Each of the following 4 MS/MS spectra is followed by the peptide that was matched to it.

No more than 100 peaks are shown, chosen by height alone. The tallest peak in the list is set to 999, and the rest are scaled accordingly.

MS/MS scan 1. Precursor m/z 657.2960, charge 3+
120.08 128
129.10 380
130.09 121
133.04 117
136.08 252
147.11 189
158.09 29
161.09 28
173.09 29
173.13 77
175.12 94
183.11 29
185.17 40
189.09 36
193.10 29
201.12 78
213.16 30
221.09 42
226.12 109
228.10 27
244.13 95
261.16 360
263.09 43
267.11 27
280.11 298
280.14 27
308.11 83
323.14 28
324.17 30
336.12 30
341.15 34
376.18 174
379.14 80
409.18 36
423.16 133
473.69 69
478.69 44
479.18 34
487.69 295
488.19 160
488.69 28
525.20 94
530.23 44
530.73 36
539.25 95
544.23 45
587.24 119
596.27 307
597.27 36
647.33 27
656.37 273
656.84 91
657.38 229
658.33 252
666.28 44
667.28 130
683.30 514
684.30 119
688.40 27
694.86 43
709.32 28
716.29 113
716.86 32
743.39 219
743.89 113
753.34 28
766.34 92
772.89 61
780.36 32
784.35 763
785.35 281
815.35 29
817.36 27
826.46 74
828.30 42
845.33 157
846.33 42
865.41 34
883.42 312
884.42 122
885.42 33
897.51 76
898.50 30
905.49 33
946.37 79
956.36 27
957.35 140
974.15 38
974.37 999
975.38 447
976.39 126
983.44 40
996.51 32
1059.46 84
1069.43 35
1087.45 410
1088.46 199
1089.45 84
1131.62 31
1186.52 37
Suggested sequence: C(+57.02)FAAHEEEIVTSGYDNK [99%]
Explained peaks: 974.37 is b8, 784.35 is y7, 683.30 is y6, 975.38 is b8 13C, 1087.45 is b9, 129.10 is y1-18, 261.16 is y2, 883.42 is y8, 596.27 is y5, 280.11 is a2, 487.69 is b8^2, 785.35 is y7 13C, 136.08 is imm. Y, 1088.46 is b9 13C, 147.11 is y1, 376.18 is y3, 488.19 is b8^2 13C, 845.33 is b7, 423.16 is b7^2, 120.08 is imm. F, 976.39 is b8 13C2, 884.42 is y8 13C, 130.09 is y1-17, 587.24 is b5, 684.30 is y6 13C, 133.04 is a1, 716.29 is b6, 244.13 is y2-17, 539.25 is y4, 525.20 is HEEE internal, 766.34 is y7-18, 1089.45 is b9 13C2, 1059.46 is a9, 308.11 is b2, 379.14 is b3, 946.37 is a8, 201.12 is VT internal, 173.13 is VT-28 internal, 544.23 is b9^2, 666.28 is y6-17, 478.69 is b8-18^2, 221.09 is GY internal, 846.33 is b7 13C, 185.17 is IV-28 internal, 1186.52 is b10, 189.09 is TS internal, 597.27 is y5 13C, 1069.43 is b9-18, 865.41 is y8-18, 885.42 is y8 13C2, 996.51 is y9, 213.16 is IV internal, 336.12 is GYD internal, 183.11 is VT-18 internal, 193.10 is GY-28 internal, 161.09 is TS-28 internal, 488.69 is b8^2 13C2, 280.14 is AAH internal, 267.11 is HE internal, 956.36 is b8-18

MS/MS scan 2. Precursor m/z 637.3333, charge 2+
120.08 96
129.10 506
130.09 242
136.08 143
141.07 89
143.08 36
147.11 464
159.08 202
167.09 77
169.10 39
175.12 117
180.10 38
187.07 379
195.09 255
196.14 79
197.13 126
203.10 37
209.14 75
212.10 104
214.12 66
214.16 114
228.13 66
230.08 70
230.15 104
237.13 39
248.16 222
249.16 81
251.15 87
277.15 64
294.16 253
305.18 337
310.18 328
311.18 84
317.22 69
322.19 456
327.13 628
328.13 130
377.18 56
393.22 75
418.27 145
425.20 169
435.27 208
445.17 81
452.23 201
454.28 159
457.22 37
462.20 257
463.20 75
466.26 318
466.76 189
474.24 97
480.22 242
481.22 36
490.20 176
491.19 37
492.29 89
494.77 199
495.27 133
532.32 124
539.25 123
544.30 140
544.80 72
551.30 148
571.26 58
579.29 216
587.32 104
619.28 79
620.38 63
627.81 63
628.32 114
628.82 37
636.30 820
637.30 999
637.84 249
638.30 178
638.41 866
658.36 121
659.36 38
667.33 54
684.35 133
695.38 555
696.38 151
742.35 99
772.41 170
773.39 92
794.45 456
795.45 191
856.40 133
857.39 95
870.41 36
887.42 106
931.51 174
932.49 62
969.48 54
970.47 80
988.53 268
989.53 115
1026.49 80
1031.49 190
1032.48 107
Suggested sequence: GEVGHVYNIGTK [99%]
Explained peaks: 695.38 is y6, 129.10 is y1-18, 147.11 is y1, 794.45 is y7, 187.07 is b2, 305.18 is y3, 466.26 is y8^2, 988.53 is y9, 195.09 is GH internal, 294.16 is VGH internal, 480.22 is b5, 130.09 is y1-17, 248.16 is y2, 579.29 is b6, 159.08 is a2, 452.23 is a5, 494.77 is y9^2, 795.45 is y7 13C, 466.76 is y8^2 13C, 931.51 is y8, 696.38 is y6 13C, 551.30 is a6, 418.27 is y4, 136.08 is imm. Y, 544.30 is y10^2, 856.40 is b8, 495.27 is y9^2 13C, 532.32 is y5, 989.53 is y9 13C, 628.32 is precursor-18^2, 230.15 is y2-18, 742.35 is b7, 1026.49 is b10, 167.09 is GH-28 internal, 228.13 is NI internal, 377.18 is VYN internal, 969.48 is b9, 628.82 is precursor-18^2 13C

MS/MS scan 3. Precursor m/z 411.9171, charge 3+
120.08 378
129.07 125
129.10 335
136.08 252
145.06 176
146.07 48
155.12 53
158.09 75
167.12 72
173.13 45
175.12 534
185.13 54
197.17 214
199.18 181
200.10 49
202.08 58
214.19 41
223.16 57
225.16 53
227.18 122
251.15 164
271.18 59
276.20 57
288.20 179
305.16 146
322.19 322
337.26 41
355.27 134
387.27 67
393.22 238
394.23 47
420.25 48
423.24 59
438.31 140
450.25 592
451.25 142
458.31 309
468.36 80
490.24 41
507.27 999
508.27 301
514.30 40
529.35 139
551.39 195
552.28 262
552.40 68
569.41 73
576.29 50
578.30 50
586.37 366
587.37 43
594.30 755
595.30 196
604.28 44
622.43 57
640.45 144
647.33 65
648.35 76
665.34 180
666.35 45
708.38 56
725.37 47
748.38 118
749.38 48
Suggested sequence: KIILTASGGAFR [99%]
Explained peaks: 507.27 is y5, 594.30 is y6, 450.25 is y4, 175.12 is y1, 120.08 is imm. F, 322.19 is y2, 508.27 is y5 13C, 393.22 is y3, 595.30 is y6 13C, 551.39 is b5-18, 199.18 is II-28 internal, 665.34 is y7, 145.06 is SG internal, 305.16 is y2-17, 640.45 is b6, 451.25 is y4 13C, 355.27 is b3, 129.07 is GA internal, 227.18 is II internal, 748.38 is y8-18, 468.36 is b4, 158.09 is y1-17, 569.41 is b5, 552.40 is b5-18 13C, 647.33 is y7-18, 202.08 is SGG internal, 276.20 is b5-18^2, 622.43 is b6-18, 225.16 is b2-17, 576.29 is y6-18, 146.07 is SG internal 13C, 394.23 is y3 13C, 337.26 is b3-18, 214.19 is a2, 490.24 is y5-17

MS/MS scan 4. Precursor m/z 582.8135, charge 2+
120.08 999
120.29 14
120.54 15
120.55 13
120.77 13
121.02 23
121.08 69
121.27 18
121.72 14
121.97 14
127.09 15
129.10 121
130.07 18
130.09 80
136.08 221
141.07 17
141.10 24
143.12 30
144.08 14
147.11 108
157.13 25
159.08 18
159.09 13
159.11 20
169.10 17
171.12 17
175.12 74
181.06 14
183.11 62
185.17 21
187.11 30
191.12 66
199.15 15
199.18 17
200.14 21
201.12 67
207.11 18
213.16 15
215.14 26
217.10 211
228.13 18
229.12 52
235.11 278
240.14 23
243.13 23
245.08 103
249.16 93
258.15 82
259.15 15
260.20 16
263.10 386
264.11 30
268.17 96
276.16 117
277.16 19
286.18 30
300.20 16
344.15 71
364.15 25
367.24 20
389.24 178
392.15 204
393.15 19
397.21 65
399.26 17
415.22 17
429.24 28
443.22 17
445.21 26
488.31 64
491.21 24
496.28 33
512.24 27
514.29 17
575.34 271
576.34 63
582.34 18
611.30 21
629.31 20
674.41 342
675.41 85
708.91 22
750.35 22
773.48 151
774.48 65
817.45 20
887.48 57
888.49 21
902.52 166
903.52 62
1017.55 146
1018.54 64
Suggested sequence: FDEVVSVIEK [99%]
Explained peaks: 120.08 is imm. F, 263.10 is b2, 674.41 is y6, 235.11 is a2, 575.34 is y5, 392.15 is b3, 389.24 is y3, 902.52 is y8, 773.48 is y7, 1017.55 is y9, 129.10 is y1-18, 276.16 is y2, 147.11 is y1, 245.08 is DE internal, 268.17 is VVS-18 internal, 675.41 is y6 13C, 258.15 is y2-18, 130.09 is y1-17, 344.15 is DEV internal, 201.12 is EV-28 internal, 774.48 is y7 13C, 488.31 is y4, 576.34 is y5 13C, 903.52 is y8 13C, 229.12 is EV internal, 187.11 is VS internal, 264.11 is b2 13C, 286.18 is VVS internal, 429.24 is SVIE internal, 215.14 is IE-28 internal, 364.15 is a3, 491.21 is b4, 243.13 is IE internal, 185.17 is VI-28 internal, 159.11 is VS-28 internal, 393.15 is b3 13C, 169.10 is VS-18 internal, 443.22 is DEVV internal, 399.26 is VSVI internal, 300.20 is SVI internal, 213.16 is VI internal, 199.15 is VV internal

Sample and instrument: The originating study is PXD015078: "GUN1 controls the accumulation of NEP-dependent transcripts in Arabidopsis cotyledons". Species of origin: Arabidopsis thaliana. Enzymatic digestion was performed using trypsin. The instrument in this experiment was Q Exactive.